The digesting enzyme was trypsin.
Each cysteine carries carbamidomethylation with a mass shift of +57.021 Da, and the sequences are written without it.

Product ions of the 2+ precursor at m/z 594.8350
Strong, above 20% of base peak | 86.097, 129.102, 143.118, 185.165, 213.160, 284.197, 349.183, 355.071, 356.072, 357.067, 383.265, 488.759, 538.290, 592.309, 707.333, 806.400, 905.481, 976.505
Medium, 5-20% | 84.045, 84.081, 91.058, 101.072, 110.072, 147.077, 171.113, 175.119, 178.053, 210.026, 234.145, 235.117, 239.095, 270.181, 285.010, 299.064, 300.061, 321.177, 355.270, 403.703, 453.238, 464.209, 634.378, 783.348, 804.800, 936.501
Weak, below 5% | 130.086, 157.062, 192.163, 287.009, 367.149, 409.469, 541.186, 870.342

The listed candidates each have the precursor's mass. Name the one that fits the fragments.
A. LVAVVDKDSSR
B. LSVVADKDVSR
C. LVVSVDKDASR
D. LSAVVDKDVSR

Answer: A, LVAVVDKDSSR.

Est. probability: 99%
Annotation:
84.081 Imm-K-NH3
86.097 Imm-L/I
143.118 internal-VA-CO
171.113 internal-VA
175.119 y1
185.165 a2
213.160 b2
270.181 internal-VAV
284.197 b3
349.183 y3
355.270 a4
383.265 b4
403.703 y7²⁺
453.238 y8²⁺
464.209 y4
488.759 y9²⁺
538.290 y10²⁺
592.309 y5
707.333 y6
806.400 y7
976.505 y9